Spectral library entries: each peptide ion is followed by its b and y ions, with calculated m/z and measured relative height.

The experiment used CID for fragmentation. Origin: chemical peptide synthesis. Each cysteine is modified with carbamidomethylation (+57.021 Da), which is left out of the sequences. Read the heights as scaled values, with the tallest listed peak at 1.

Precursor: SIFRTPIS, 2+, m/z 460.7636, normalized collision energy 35
[201.1234]=0.290 = b2
[303.1739]=0.040 = b5²⁺
[316.1867]=0.060 = y3
[348.1918]=0.040 = b3
[351.7003]=0.110 = b6²⁺
[360.7056]=0.050 = y6²⁺
[408.2423]=0.600 = b7²⁺
[417.2344]=0.900 = y4
[504.2929]=0.040 = b4
[573.3355]=0.060 = y5
[605.3406]=0.070 = b5
[702.3933]=0.040 = b6
[720.4039]=1.000 = y6
[815.4774]=0.190 = b7
[833.4880]=0.010 = y7

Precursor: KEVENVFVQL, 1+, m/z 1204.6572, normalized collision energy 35
[357.2133]=0.010 = b3
[486.2558]=0.030 = b4
[600.2988]=0.040 = b5
[699.3672]=0.290 = b6
[719.4086]=0.010 = y6
[846.4356]=0.290 = b7
[945.5040]=1.000 = b8
[1073.5626]=0.610 = b9

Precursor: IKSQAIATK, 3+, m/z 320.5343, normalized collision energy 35
[147.1128]=0.290 = y1
[160.1024]=0.040 = y3²⁺
[216.6445]=0.260 = y4²⁺
[229.1421]=0.030 = b4²⁺
[242.1863]=0.240 = b2
[248.1605]=0.170 = y2
[252.1630]=0.040 = y5²⁺
[264.6606]=0.230 = b5²⁺
[356.7213]=0.050 = b7²⁺
[359.7083]=0.200 = y7²⁺
[407.2451]=0.030 = b8²⁺
[423.7558]=1.000 = y8²⁺
[432.2816]=0.430 = y4
[457.2769]=0.040 = b4
[503.3188]=0.140 = y5
[528.3140]=0.370 = b5
[641.3981]=0.010 = b6

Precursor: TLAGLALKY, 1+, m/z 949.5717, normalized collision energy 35
[310.1761]=0.333 = y2
[343.1976]=0.061 = b4
[423.2602]=0.212 = y3
[456.2816]=0.182 = b5
[494.2973]=0.424 = y4
[527.3188]=0.788 = b6
[607.3813]=0.061 = y5
[640.4028]=0.758 = b7
[664.4028]=0.333 = y6
[735.4399]=0.485 = y7
[768.4978]=1.000 = b8

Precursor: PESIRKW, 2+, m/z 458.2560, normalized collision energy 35
[205.0972]=0.080 = y1
[227.1026]=0.310 = b2
[314.1347]=0.060 = b3
[333.1921]=0.040 = y2
[345.2083]=0.110 = y5²⁺
[356.2110]=0.300 = b6²⁺
[409.7296]=0.120 = y6²⁺
[427.2187]=0.060 = b4
[489.2932]=0.080 = y3
[583.3198]=0.050 = b5
[602.3773]=0.090 = y4
[689.4093]=1.000 = y5
[711.4148]=0.190 = b6
[818.4519]=0.210 = y6

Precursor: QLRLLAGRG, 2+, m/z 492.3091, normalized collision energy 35
[180.6031]=0.020 = y4²⁺
[232.1404]=0.030 = y2
[237.1452]=0.010 = y5²⁺
[242.1499]=0.050 = b2
[256.1712]=0.020 = b4²⁺
[289.1619]=0.150 = y3
[312.7132]=0.020 = b5²⁺
[348.2318]=0.020 = b6²⁺
[360.1990]=0.440 = y4
[371.7378]=0.140 = y7²⁺
[376.7425]=0.030 = b7²⁺
[398.2510]=0.160 = b3
[428.2798]=0.200 = y8²⁺
[454.7931]=0.760 = b8²⁺
[473.2831]=0.540 = y5
[511.3351]=0.080 = b4
[586.3671]=0.510 = y6
[624.4191]=1.000 = b5
[695.4563]=0.210 = b6
[742.4683]=0.070 = y7
[752.4777]=0.140 = b7
[855.5523]=0.020 = y8

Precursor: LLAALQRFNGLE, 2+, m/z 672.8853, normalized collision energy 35
[227.1754]=0.105 = b2
[261.1445]=0.079 = y2
[298.2125]=0.132 = b3
[318.1660]=0.184 = y3
[369.2496]=0.237 = b4
[383.7503]=0.079 = b7²⁺
[432.2089]=0.263 = y4
[457.2845]=0.053 = b8²⁺
[482.3337]=0.184 = b5
[488.7642]=0.105 = y8²⁺
[514.3060]=0.132 = b9²⁺
[524.2827]=0.079 = y9²⁺
[542.8167]=0.842 = b10²⁺
[559.8013]=0.395 = y10²⁺
[579.2773]=0.421 = y5
[599.3588]=1.000 = b11²⁺
[610.3923]=0.316 = b6
[616.3433]=0.447 = y11²⁺
[735.3784]=0.368 = y6
[766.4934]=0.342 = b7
[863.4370]=0.500 = y7
[913.5618]=0.474 = b8
[976.5211]=0.290 = y8
[1027.6047]=0.605 = b9
[1047.5582]=0.184 = y9
[1084.6262]=0.237 = b10
[1118.5953]=0.342 = y10
[1197.7102]=0.053 = b11
[1231.6793]=0.053 = y11

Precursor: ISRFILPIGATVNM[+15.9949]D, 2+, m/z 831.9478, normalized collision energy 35
[281.0802]=0.020 = y2
[357.2245]=0.020 = b3
[395.1231]=0.140 = y3
[494.1915]=0.030 = y4
[504.2929]=0.020 = b4
[595.2392]=0.120 = y5
[617.3770]=0.280 = b5
[634.8899]=0.010 = b12²⁺
[666.2763]=0.030 = y6
[691.9114]=0.010 = b13²⁺
[723.2978]=0.170 = y7
[730.4610]=1.000 = b6
[731.8898]=0.420 = y13²⁺
[765.4291]=0.130 = b14²⁺
[775.4058]=0.020 = y14²⁺
[933.4346]=0.890 = y9
[940.5978]=0.220 = b8
[997.6193]=0.040 = b9
[1046.5187]=0.240 = y10
[1068.6564]=0.200 = b10
[1159.6028]=0.010 = y11
[1169.7041]=0.080 = b11
[1268.7725]=0.180 = b12
[1306.6711]=0.030 = y12
[1382.8154]=0.030 = b13

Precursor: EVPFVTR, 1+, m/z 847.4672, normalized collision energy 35
[276.1666]=0.020 = y2
[375.2350]=0.020 = y3
[473.2395]=0.060 = b4
[522.3035]=0.010 = y4
[572.3079]=0.040 = b5
[619.3562]=0.240 = y5
[718.4246]=1.000 = y6